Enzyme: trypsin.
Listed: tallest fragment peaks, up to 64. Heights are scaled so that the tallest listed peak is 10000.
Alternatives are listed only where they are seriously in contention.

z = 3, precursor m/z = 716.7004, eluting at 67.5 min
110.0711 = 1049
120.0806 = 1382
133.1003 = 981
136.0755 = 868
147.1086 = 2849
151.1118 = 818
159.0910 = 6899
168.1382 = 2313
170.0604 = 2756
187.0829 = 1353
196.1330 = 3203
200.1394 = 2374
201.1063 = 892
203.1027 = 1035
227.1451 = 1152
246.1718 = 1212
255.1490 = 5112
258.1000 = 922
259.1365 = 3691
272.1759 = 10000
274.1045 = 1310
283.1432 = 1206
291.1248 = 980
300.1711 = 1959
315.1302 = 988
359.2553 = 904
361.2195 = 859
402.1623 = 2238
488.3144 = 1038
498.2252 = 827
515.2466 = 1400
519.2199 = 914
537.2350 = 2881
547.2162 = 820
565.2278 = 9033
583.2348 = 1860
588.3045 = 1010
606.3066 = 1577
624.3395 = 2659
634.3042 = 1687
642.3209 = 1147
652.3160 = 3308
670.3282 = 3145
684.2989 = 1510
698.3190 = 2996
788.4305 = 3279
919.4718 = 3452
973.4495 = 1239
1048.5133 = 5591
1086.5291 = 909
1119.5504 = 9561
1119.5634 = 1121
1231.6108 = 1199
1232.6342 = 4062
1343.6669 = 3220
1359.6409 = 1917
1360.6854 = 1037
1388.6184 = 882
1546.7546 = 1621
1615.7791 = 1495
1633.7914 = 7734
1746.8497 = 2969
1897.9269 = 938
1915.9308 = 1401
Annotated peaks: y6 = 788.4305, y7 = 919.4718, y8 = 1048.5133, y9 = 1119.5504, y10 = 1232.6342, y11 = 1360.6854, y13 = 1546.7546, y14 = 1633.7914, y11-NH3 = 1343.6669, y14-H2O = 1615.7791, y16-NH3 = 1915.9308, b6-NH3 = 642.3209, b11-H2O^2+ = 606.3066, int. SGE = 274.1045, int. GEQ = 315.1302, int. SGEQ = 402.1623, immonium H = 110.0711, immonium Y = 136.0755, immonium W = 159.0910
Match: SKWLSGEQLAEMYHELVK (very strong)
Modified residues: none
Mass error: +3.4 ppm
Explained intensity: 38%
Cleavages seen: 8 of 17
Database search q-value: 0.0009
Order not shown by the fragments: S1-L4, G6-E7, Y13-K18